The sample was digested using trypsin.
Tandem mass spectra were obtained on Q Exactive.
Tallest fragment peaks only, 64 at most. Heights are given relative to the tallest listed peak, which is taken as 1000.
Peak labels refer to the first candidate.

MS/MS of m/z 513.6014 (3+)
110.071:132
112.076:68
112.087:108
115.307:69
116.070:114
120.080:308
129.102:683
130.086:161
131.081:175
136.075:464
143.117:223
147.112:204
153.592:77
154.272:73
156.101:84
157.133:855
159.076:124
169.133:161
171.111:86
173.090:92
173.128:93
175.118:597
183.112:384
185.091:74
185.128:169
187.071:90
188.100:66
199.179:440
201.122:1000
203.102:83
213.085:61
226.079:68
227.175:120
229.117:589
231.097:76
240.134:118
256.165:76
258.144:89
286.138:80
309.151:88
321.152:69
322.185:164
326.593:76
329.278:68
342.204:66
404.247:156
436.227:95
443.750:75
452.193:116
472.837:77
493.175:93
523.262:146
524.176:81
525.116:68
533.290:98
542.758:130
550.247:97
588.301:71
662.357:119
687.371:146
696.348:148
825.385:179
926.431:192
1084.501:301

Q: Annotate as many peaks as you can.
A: 129.102 (y1-H2O) | 130.086 (y1-NH3) | 136.075 (immonium Y) | 147.112 (y1) | 201.122 (a2) | 229.117 (b2) | 258.144 (y2-H2O) | 342.204 (b3) | 404.247 (y3) | 533.290 (y4) | 542.758 (y9 2+) | 550.247 (int. EYEK) | 696.348 (y5) | 825.385 (y6) | 926.431 (y7) | 1084.501 (y9)

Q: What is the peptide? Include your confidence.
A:
1. IDIISATEYEKEK	very strong, 99%

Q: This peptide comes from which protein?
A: Transcription termination/antitermination protein NusA (nusA, A0A0K2GIS2), residues 335 to 347.

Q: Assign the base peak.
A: The identity of the m/z 201.122 peak is a2: the first 2 residues (ID), charge 1+, minus CO.

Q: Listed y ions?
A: y1, y3, y4, y5, y6, y7 and y9.

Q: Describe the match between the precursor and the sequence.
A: Theoretical m/z 513.6031; mass error -3.4 ppm.